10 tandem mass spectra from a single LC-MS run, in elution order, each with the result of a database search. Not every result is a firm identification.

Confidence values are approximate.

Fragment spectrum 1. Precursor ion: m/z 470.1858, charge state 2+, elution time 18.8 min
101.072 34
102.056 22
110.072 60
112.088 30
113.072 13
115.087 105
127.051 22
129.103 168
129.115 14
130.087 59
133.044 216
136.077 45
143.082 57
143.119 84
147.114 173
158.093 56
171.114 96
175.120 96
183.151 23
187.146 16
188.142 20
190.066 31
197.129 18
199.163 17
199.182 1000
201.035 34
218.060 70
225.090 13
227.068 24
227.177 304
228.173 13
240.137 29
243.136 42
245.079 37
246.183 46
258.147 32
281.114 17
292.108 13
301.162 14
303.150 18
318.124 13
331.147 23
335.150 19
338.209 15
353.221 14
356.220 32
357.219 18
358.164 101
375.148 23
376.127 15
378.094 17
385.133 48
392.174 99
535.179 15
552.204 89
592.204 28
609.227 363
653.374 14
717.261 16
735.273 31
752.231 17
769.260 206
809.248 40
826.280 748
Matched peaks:
175.120  y1
335.150  y2
392.174  y3
552.204  y4
609.227  y5
769.260  y6
385.133  y6^2
826.280  y7
171.114  b2
331.147  b3
158.093  y1-17
318.124  y2-17
375.148  y3-17
535.179  y4-17
592.204  y5-17
752.231  y6-17
809.248  y7-17
143.119  a2
303.150  a3
190.066  internal-GC(+57.02)-28
218.060  internal-GC(+57.02)
378.094  internal-C(+57.02)GC(+57.02)
112.088  imm(R-17)
129.115  imm(R)
133.044  imm(C(cam))
Interpretation: IGC(+57.02)GC(+57.02)GC(+57.02)R
Estimated confidence: 0.99

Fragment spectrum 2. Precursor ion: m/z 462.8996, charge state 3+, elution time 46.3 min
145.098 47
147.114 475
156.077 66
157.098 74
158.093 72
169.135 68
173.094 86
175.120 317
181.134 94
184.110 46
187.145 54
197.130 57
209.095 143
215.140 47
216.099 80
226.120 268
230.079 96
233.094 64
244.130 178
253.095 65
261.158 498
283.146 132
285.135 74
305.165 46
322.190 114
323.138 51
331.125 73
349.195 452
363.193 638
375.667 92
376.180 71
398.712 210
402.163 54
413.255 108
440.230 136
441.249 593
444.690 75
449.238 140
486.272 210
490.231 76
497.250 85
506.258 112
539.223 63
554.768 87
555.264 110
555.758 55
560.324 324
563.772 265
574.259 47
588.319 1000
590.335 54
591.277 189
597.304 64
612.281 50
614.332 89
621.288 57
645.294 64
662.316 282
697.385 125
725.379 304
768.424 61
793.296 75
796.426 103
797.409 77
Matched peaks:
147.114  y1
261.158  y2
490.231  y4
591.277  y5
662.316  y6
441.249  b3
588.319  b4
725.379  b5
363.193  b5^2
398.712  b6^2
449.238  b7^2
506.258  b8^2
563.772  b9^2
244.130  y2-17
645.294  y6-17
440.230  b7-18^2
497.250  b8-18^2
554.768  b9-18^2
555.264  b9-17^2
612.281  b10-17^2
413.255  a3
560.324  a4
697.385  a5
145.098  internal-AT-28
173.094  internal-AT
216.099  internal-TN
230.079  internal-ND
285.135  internal-FH
331.125  internal-TND
402.163  internal-ATND
Interpretation: (+42.01)-RLEFHATNDNK
Estimated confidence: 0.80

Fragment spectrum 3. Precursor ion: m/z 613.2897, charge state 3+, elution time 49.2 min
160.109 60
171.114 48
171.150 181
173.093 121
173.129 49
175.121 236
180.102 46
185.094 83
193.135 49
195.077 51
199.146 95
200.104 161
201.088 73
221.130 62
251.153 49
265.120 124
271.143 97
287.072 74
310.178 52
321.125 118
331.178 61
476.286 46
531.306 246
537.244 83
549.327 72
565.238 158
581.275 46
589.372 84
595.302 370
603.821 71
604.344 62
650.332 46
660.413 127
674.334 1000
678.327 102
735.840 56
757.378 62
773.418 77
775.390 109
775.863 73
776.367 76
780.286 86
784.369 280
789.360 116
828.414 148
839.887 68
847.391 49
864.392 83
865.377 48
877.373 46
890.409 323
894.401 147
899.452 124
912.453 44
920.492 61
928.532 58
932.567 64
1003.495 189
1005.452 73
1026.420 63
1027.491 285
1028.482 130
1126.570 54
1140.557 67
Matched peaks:
175.121  y1
674.334  y5
789.360  y6
890.409  y7
1003.495  y8
1140.557  y9
735.840  y12^2
784.369  y13^2
271.143  b3
839.887  y14-17^2
565.238  internal-PSENH
678.327  internal-PSENHI
Interpretation: AAQPSENHITDPC(+57.02)LER
Estimated confidence: 0.99

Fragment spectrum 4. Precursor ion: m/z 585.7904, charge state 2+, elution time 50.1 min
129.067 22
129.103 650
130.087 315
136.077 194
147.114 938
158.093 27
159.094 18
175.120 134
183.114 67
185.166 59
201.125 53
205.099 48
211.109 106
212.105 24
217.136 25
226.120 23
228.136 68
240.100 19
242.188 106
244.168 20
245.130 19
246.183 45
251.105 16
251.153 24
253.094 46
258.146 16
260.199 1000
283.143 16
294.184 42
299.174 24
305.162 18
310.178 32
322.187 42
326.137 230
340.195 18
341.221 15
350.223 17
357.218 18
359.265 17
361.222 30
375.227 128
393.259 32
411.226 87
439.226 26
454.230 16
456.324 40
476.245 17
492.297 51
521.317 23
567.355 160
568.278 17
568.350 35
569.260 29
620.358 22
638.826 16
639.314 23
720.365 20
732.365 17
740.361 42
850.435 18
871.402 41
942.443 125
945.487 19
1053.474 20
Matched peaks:
175.120  y1
361.222  y3
476.245  y4
639.314  y5
740.361  y6
871.402  y7
942.443  y8
228.136  b2
299.174  b3
158.093  y1-17
1053.474  y9-17
211.109  b2-17
136.077  imm(Y)
Interpretation: VQAMTYDSVR picked at isotope +1
Estimated confidence: 0.98

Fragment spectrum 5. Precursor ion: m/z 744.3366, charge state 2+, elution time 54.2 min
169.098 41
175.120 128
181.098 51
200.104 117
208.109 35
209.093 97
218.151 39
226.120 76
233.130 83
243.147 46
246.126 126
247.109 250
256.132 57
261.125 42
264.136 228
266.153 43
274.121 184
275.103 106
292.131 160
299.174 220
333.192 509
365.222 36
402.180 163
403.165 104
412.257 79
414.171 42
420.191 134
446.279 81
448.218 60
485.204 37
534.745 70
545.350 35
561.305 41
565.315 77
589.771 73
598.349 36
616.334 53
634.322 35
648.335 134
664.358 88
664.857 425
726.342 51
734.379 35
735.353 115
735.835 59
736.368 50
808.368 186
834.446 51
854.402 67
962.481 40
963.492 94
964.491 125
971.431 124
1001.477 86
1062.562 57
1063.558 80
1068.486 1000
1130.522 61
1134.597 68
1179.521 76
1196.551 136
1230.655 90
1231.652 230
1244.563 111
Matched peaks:
175.120  y1
333.192  y3
448.218  y4
561.305  y5
648.335  y6
808.368  y7
971.431  y8
1068.486  y9
534.745  y9^2
1196.551  y10
292.131  b2
420.191  b3
1179.521  y10-17
589.771  y10-18^2
274.121  b2-18
275.103  b2-17
402.180  b3-18
403.165  b3-17
264.136  a2
226.120  internal-QP
233.130  internal-PY-28
261.125  internal-PY
Interpretation: QYQPYC(+57.02)SIDGTR
Estimated confidence: 0.99

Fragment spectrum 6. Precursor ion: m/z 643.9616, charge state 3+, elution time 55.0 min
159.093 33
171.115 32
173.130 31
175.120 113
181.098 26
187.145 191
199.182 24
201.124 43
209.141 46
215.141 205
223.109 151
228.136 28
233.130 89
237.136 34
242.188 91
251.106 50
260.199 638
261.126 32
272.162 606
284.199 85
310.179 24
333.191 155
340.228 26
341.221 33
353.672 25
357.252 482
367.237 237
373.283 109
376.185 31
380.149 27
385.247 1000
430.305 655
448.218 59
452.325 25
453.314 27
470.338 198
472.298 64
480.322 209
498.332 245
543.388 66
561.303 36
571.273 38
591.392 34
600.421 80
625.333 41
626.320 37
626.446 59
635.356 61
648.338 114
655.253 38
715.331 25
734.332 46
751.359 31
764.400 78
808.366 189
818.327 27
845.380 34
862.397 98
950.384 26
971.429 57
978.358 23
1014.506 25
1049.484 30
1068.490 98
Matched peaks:
175.120  y1
333.191  y3
448.218  y4
561.303  y5
648.338  y6
808.366  y7
971.429  y8
1068.490  y9
571.273  b5
734.332  b6
862.397  b7
Interpretation: FTGHQYQPYC(+57.02)SIDGTR
Estimated confidence: 0.90

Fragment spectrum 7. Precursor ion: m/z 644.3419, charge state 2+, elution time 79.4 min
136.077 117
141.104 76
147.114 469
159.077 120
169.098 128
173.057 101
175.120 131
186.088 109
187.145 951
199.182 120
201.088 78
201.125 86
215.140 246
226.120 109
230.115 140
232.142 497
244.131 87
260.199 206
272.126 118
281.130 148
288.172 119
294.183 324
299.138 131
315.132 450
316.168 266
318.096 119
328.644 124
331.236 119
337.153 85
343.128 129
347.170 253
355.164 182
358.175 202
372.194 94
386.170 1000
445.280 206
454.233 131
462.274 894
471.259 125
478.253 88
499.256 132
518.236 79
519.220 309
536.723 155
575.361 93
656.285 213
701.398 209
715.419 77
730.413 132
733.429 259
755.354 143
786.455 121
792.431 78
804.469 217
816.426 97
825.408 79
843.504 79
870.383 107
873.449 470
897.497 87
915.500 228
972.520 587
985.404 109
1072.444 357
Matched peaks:
147.114  y1
730.413  y7
843.504  y8
315.132  b3
159.077  a2
Interpretation: DAQELADQLGVK picked at isotope +1
Estimated confidence: 0.30

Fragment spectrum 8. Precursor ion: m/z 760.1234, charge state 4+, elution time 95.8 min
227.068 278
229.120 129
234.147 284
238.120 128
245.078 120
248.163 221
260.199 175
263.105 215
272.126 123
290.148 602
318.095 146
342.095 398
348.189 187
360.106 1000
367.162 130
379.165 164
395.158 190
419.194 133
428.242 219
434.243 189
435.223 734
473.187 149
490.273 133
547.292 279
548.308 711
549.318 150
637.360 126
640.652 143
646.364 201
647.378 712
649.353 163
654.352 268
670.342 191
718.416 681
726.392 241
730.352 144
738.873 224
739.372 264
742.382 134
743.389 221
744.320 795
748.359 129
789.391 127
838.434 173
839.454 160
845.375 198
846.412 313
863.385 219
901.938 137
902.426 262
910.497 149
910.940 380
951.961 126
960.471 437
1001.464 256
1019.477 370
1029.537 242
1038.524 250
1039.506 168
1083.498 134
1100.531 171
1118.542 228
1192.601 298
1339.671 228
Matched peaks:
234.147  y2
348.189  y3
435.223  y4
548.308  y5
647.378  y6
718.416  y7
428.242  y8^2
1029.537  y10
1192.601  y11
1339.671  y12
670.342  y12^2
738.873  y13^2
789.391  y14^2
846.412  y15^2
910.940  y16^2
960.471  y17^2
640.652  y17^3
1038.524  y19^2
245.078  b2
360.106  b3
473.187  b4
748.359  b6
863.385  b7
1019.477  b9
1118.542  b10
901.938  y16-18^2
902.426  y16-17^2
951.961  y17-17^2
227.068  b2-18
342.095  b3-18
730.352  b6-18
845.375  b7-18
1001.464  b9-18
1100.531  b10-18
1083.498  b19-17^2
229.120  internal-DI
263.105  internal-FD
272.126  internal-DVG
419.194  internal-FDVG
490.273  internal-KFDV
739.372  y13^2 iso1
Interpretation: (+42.01)-SDDIKFDVGVVENTHFYSSHAVISNSK
Estimated confidence: 0.90

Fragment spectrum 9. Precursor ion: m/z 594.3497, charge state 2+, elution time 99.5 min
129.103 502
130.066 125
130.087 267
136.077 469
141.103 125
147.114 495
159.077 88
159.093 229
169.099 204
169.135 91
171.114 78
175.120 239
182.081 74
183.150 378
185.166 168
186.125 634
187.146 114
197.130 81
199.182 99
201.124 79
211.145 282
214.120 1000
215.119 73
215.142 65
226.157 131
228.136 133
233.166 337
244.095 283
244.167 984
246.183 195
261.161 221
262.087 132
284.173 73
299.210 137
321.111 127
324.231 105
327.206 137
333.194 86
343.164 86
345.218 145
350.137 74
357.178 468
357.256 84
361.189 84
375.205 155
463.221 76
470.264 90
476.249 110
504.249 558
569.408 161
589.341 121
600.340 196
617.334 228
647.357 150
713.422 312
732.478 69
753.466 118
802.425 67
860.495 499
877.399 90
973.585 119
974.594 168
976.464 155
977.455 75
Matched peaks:
147.114  y1
244.167  y2
357.256  y3
600.340  y5
713.422  y6
860.495  y7
973.585  y8
214.120  b3
327.206  b4
129.103  y1-18
130.087  y1-17
226.157  y2-18
186.125  a3
299.210  a4
357.178  internal-INE
375.205  internal-FIN
470.264  internal-INEI
504.249  internal-FINE
974.594  y8 iso1
Interpretation: GGVIFINEIPK picked at isotope +1
Estimated confidence: 0.99

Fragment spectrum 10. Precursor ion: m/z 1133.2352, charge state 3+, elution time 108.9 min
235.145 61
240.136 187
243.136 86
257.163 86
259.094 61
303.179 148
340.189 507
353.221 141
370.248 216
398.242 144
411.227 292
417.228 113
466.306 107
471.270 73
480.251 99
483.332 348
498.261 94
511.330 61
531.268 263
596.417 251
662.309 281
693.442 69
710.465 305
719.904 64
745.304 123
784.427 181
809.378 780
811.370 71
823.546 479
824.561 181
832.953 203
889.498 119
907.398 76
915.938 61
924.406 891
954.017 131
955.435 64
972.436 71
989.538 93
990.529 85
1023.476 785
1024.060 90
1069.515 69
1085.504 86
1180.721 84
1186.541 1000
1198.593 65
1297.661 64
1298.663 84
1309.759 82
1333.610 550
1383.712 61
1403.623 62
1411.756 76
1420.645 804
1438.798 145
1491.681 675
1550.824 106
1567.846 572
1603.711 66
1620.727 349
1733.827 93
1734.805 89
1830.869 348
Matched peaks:
303.179  y2
417.228  y3
531.268  y4
662.309  y5
809.378  y6
924.406  y7
1023.476  y8
1186.541  y9
1333.610  y10
1420.645  y11
1491.681  y12
1620.727  y13
1830.869  y15
915.938  y15^2
370.248  b3
483.332  b4
596.417  b5
710.465  b6
823.546  b7
1180.721  b10
1309.759  b11
1438.798  b12
719.904  b12^2
1567.846  b13
784.427  b13^2
832.953  b14^2
889.498  b15^2
954.017  b16^2
989.538  b17^2
1403.623  y11-17
1603.711  y13-17
353.221  b3-17
466.306  b4-17
693.442  b6-17
1550.824  b13-17
243.136  internal-LE
257.163  internal-AK(+57.02)
259.094  internal-EE
340.189  internal-EPL
411.227  internal-PLEA
498.261  internal-PLEAS
Interpretation: IAK(+57.02)LLNIKNDEEEPLEASFYVDFMNNQR
Estimated confidence: 0.40
Other possibilities: (+57.02)-IAKLLNIKNDEEEPLEASFYVDFMNNQR (prob. 0.35)

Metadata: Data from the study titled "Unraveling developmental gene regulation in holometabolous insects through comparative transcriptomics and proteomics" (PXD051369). In terms of species, the sample is from Bombyx mori. Sample details: material: whole animal; time: egg, freshly laid (white); stage: egg. The digest was prepared with trypsin. The measurements used Orbitrap Exploris 480 as the mass spectrometer and HCD for fragmentation.